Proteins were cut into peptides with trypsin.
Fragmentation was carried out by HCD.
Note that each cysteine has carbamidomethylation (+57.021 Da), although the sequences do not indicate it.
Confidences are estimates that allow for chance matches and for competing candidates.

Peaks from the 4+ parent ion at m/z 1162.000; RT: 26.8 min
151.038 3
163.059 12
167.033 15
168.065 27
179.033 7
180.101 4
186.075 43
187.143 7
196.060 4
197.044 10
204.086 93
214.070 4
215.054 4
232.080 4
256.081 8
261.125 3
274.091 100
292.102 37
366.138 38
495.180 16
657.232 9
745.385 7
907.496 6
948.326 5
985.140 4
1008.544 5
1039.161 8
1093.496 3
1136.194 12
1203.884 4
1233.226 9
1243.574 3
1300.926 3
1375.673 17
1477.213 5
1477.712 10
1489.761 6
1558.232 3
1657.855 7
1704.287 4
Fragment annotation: -
First choice: none found
Measured neutral mass: 4643.971 Da